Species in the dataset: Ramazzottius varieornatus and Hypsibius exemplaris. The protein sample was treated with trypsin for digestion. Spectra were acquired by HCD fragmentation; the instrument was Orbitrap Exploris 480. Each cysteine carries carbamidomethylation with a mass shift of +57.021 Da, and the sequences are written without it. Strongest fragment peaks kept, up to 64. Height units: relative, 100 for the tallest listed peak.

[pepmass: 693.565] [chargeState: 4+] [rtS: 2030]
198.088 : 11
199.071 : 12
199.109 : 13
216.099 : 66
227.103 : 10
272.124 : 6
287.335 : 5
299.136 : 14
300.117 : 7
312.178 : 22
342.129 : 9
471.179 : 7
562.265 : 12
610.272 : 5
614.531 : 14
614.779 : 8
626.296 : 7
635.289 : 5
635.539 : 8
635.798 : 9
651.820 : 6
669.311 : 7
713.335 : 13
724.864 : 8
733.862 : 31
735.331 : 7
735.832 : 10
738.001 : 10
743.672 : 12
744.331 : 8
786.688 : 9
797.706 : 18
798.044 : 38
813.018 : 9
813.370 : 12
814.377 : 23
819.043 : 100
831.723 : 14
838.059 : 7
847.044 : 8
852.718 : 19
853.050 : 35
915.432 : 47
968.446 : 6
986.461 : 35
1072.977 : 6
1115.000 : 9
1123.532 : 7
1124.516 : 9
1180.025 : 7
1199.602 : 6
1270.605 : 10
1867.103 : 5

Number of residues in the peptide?
Its length is 24 residues.

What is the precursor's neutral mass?
Computed: 2770.231 Da. Method: (m/z − 1.00728) × 4.

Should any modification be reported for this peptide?
Yes - oxidation on M9.

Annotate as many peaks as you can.
312.178 y2, 626.296 y5, 713.335 y6, 814.377 y7, 915.432 y8, 986.461 y9, 1123.532 y10, 562.265 y10++, 1270.605 y11, 635.798 y11++, 733.862 y13++, 1115.000 y19++, 743.672 y19+++, 786.688 y20+++, 819.043 y21+++, 614.531 y21++++, 852.718 y22+++, 216.099 b2, 968.446 y9-H2O, 724.864 y13-H2O++, 198.088 b2-H2O, 199.071 b2-NH3, 299.136 b3-H2O, 300.117 b3-NH3, 199.109 internal TP, 227.103 internal PE, 342.129 internal PED, 614.779 y21++++ isotope, 853.050 y22+++ isotope

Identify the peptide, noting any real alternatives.
NTTPEDEEM[Oxidation]NKPVFHATTSQGEHR
Match confidence: 99%